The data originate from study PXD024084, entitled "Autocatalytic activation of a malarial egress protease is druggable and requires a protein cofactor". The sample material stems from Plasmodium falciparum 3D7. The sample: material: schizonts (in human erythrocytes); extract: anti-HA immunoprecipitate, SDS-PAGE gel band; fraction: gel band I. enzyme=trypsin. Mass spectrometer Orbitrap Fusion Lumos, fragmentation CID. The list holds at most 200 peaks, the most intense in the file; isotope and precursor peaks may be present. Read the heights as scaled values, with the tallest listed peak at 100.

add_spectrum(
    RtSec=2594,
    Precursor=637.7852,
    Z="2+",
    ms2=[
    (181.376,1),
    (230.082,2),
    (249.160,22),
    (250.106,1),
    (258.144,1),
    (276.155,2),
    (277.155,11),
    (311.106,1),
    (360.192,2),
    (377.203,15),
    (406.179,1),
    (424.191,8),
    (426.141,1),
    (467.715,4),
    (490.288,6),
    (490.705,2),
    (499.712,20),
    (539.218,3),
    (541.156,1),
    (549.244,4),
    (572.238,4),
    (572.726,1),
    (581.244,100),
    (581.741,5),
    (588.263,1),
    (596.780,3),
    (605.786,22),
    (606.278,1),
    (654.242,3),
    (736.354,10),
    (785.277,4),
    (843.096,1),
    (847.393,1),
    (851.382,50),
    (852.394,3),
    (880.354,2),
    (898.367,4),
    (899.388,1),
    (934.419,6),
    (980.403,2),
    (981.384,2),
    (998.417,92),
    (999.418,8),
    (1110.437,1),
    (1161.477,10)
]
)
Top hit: IYM[+15.9949]DDMLTEK (near certain, 99%)
Molecular formula: C54H87N11O20S2 | Calculated monoisotopic mass: 1273.5570 Da | Error: -0.9 ppm | Intensity explained: 96% | Order taken from the database: E9-K10
What each peak is: [(249.160, "a2+"), (258.144, "y2-H2O+"), (276.155, "y2+"), (277.155, "b2+"), (311.106, "int. YM[+15.9949]"), (360.192, "b3-CH4SO+"), (377.203, "y3+"), (406.179, "b3-H2O+"), (424.191, "b3+"), (467.715, "y8-CH4SO++"), (490.288, "y4+"), (490.705, "y8-H2O++"), (499.712, "y8++"), (539.218, "b4+"), (541.156, "int. YM[+15.9949]DD"), (549.244, "y9-CH4SO++"), (572.238, "y9-H2O++"), (572.726, "y9-NH3++"), (581.244, "y9++"), (581.741, "y9++ isotope"), (605.786, "parent-CH4SO++"), (654.242, "b5+"), (736.354, "y6+"), (785.277, "b6+"), (851.382, "y7+"), (880.354, "b7-H2O+"), (898.367, "b7+"), (934.419, "y8-CH4SO+"), (980.403, "y8-H2O+"), (981.384, "y8-NH3+"), (998.417, "y8+"), (999.418, "y8+ isotope"), (1161.477, "y9+")]